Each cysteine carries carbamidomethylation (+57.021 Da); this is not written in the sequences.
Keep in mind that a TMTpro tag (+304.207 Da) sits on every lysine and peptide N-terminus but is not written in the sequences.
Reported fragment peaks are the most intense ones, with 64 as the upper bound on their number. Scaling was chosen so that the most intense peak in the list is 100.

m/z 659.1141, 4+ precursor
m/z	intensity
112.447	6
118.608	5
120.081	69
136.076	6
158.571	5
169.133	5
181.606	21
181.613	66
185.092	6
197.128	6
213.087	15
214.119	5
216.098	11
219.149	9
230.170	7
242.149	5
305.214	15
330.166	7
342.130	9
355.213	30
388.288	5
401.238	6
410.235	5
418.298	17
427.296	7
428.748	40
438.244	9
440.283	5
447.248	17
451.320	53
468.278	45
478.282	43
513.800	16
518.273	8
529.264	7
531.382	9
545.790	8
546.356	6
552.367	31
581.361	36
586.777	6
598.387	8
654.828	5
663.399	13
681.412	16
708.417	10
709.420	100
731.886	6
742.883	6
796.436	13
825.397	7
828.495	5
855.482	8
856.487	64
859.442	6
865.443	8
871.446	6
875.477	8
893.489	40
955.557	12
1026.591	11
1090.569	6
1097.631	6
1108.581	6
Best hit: YLQFVAALTDVNTPDETK [99%]
Modified residues: only the fixed ones | Elemental formula: C107[13C]14H191N23[15N]4O37 | Theoretical neutral mass: 2632.4245 Da | Explained intensity: 62% | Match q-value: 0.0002 | Observed mass: 2632.427 Da
Peak labels: 451.320 is y1; 552.367 is y2; 681.412 is y3; 796.436 is y4; 893.489 is y5; 447.248 is y5²⁺; 1108.581 is y7; 468.278 is b1; 581.361 is b2; 709.420 is b3; 856.487 is b4; 955.557 is b5; 1026.591 is b6; 1097.631 is b7; 663.399 is y3-H2O; 875.477 is y5-H2O; 438.244 is y5-H2O²⁺; 1090.569 is y7-H2O; 545.790 is y7-H2O²⁺; 440.283 is a1; 828.495 is a4; 185.092 is PD-CO internal; 213.087 is PD internal; 214.119 is VN internal; 216.098 is NT internal; 242.149 is LQ internal; 330.166 is LTD internal; 342.130 is PDE internal; 120.081 is imm. F; 136.076 is imm. Y; 305.214 is whole tag

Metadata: The biological material was derived from Homo sapiens. The sample: material: Merkel cell carcinoma cells. Digestion was done with trypsin. Tandem mass spectra were obtained on Orbitrap Eclipse by means of HCD fragmentation.